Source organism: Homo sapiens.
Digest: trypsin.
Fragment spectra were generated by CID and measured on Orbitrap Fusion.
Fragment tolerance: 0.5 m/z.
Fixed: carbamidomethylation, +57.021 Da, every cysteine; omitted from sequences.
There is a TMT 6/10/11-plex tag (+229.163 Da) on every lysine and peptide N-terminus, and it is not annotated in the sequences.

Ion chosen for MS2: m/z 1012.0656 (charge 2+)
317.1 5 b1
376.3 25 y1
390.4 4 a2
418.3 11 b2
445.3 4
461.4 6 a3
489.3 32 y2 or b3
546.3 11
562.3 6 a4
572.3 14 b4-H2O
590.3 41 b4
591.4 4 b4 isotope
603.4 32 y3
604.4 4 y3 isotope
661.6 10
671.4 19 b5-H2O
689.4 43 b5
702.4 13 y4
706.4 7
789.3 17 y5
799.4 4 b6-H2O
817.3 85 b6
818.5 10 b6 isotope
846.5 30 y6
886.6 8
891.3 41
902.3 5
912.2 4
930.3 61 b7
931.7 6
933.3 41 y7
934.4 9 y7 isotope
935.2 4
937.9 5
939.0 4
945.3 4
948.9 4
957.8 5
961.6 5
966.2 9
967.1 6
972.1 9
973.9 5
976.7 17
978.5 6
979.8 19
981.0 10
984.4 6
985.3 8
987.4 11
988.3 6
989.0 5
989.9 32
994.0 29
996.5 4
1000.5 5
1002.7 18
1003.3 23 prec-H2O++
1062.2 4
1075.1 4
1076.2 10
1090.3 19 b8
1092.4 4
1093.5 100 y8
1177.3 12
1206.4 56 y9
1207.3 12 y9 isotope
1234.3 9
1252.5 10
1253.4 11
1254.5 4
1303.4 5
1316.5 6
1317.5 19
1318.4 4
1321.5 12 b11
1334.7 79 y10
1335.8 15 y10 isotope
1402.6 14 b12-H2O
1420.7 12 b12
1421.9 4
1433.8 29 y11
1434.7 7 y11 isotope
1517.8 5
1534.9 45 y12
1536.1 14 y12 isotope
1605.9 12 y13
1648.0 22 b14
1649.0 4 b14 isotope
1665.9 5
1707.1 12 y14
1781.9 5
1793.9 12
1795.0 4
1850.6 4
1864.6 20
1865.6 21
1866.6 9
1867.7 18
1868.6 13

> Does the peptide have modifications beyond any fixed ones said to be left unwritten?
Nope.

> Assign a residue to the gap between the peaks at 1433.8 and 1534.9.
Here the gap is 101.1, a match for threonine (T) with its residue mass of 101.0.

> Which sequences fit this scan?
STATVQICSGSVNLK 0.99

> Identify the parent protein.
Protein odr-4 homolog (ODR4, Q5SWX8), residues 268 to 282.

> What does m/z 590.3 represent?
The ion at m/z 590.3 is b4, corresponding to the first 4 residues (STAT), charge 1+.